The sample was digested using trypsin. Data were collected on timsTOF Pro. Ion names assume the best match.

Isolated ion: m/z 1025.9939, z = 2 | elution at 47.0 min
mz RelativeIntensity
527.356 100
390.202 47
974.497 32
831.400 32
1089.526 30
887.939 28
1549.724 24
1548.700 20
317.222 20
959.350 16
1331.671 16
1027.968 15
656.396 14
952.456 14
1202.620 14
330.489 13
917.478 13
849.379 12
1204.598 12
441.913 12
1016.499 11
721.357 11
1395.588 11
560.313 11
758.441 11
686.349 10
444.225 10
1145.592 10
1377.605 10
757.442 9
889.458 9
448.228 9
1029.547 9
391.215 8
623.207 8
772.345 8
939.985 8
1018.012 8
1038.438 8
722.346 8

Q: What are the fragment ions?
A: y3 at 317.222 | y5 at 527.356 | y6 at 656.396 | y7 at 757.442 | y8 at 917.478 | y9 at 974.497 | y10 at 1089.526 | y11 at 1202.620 | y14 at 1548.700 | y15²⁺ at 831.400 | y16²⁺ at 887.939 | y17²⁺ at 952.456 | b3 at 390.202 | b5 at 560.313 | b7 at 849.379 | b12 at 1395.588 | internal-LLGC(+57.02) at 444.225

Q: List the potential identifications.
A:
1. FELLGC(+57.02)ELDGC(+57.02)TEPLGLK 99%

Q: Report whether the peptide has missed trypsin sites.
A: The peptide contains none.

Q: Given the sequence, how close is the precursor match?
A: Referenced to the computed m/z of 1025.9948, the error is -0.9 ppm.